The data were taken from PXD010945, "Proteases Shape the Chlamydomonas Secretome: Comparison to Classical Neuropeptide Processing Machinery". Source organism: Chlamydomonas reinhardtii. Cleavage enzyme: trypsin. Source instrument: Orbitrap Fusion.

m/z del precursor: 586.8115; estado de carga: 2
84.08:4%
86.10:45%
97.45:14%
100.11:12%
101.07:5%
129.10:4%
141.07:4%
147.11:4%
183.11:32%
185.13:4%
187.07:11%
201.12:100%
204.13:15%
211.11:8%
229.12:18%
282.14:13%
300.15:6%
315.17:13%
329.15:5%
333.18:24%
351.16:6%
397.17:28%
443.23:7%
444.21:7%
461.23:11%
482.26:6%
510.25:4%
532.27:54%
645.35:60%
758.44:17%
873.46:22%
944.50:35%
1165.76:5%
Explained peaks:
mz,ion
201.12,a2
645.35,y6
532.27,y5
86.10,imm. L/I
944.50,y9
397.17,b4-H2O
333.18,y3
873.46,y8
229.12,b2
758.44,y7
204.13,y2
282.14,b3-H2O
315.17,y3-H2O
461.23,y4
187.07,int(AD)
211.11,b2-H2O
444.21,y4-NH3
443.23,y4-H2O
300.15,b3
329.15,int(AQE)
101.07,imm. Q
185.13,int(IA)
147.11,y1
129.10,y1-H2O
510.25,b5-H2O
84.08,imm. K-NH3
Assignment: EVADIIAQEGK
Estimated confidence: 0.99
Modifications: none
Formula: C50H85N13O19
Precursor error: -0.0 ppm
Explained intensity: 87%
Bonds covered: 9 of 10
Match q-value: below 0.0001
Precursor neutral mass: 1171.608 Da
Order taken from the database: E1-V2